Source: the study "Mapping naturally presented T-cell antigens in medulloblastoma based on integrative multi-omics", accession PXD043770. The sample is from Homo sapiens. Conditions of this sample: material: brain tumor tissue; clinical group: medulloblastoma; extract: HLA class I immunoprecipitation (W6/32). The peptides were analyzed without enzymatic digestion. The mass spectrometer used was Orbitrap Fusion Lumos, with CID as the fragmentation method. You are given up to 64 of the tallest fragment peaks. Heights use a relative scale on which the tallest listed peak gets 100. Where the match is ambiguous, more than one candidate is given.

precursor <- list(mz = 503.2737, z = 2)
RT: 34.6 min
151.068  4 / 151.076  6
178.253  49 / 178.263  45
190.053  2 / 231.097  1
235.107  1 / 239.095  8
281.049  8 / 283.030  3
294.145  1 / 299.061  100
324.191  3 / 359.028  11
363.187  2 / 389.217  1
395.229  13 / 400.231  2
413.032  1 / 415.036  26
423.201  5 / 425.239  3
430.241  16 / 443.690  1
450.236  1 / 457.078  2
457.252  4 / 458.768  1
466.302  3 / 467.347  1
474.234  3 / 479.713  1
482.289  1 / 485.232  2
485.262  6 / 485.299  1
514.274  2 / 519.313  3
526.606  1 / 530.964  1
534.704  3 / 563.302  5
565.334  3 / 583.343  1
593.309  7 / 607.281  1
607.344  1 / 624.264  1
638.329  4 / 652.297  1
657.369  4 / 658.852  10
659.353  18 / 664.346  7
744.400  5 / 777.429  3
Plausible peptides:
1) EVIAVATM(ox)R (probable)
PTMs: oxidation on M8 | Formula: C42H76N12O14S | Theoretical neutral mass: 1004.5325 Da | Explained intensity: 14% | Backbone bonds with an ion: 4 of 8 | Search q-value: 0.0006 | From protein: Polyunsaturated fatty acid lipoxygenase ALOX12 (ALOX12, P18054)
Labelled peaks: 324.191 [b3-H2O], 389.217 [y7^2], 395.229 [b4-H2O], 423.201 [y3], 430.241 [y8-NH3^2], 565.334 [b6-H2O], 583.343 [b6], 593.309 [y5], 664.346 [y6], 777.429 [y7]